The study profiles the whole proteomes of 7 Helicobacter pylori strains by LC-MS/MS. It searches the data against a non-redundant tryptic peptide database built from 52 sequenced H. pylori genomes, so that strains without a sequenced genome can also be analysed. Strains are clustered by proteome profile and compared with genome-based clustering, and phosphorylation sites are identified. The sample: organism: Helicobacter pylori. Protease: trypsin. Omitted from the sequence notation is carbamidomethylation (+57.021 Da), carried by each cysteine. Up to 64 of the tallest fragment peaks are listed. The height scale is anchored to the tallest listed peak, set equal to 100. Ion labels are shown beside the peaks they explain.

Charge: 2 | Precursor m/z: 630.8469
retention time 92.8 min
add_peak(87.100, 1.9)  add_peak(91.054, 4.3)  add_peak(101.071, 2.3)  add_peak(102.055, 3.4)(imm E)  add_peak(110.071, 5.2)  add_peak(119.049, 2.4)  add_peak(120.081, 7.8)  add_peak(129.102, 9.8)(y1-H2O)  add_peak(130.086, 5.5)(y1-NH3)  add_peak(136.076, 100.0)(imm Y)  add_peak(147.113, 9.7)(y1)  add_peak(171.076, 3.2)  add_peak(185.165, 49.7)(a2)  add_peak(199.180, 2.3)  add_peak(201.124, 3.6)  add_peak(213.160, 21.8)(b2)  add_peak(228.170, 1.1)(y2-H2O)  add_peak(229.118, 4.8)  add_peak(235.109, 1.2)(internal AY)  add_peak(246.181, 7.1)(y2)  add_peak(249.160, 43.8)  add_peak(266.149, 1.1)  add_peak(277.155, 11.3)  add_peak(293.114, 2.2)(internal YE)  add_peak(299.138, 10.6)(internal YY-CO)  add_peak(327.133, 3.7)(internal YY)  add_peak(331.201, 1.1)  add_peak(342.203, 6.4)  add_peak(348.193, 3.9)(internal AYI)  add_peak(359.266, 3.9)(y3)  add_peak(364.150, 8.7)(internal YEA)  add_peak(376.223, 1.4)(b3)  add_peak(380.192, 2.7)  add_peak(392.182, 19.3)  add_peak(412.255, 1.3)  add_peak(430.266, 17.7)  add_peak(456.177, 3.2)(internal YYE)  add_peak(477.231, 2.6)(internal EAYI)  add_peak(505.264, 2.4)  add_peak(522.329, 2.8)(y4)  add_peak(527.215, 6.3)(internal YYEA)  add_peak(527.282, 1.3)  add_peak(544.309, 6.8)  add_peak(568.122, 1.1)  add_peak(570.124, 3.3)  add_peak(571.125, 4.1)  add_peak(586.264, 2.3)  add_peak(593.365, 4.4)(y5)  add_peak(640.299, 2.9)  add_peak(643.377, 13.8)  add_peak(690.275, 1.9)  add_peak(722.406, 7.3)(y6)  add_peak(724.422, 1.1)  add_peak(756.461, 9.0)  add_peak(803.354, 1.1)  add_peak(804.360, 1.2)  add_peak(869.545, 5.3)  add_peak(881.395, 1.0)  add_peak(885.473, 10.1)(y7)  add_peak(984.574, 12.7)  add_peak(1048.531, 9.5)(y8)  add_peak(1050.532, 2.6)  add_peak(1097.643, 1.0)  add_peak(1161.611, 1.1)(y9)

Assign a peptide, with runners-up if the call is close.
VLYYEAYIVK (confidence 0.99)
Likely interfering peptide: YLDLIVNPSVK, 2+, precursor 630.86. Ions: b2 at 277.155; b3 at 392.182; y4 at 430.266; b4 at 505.264; y5 at 544.309; y6 at 643.377; y7 at 756.461; y8 at 869.545; y9 at 984.574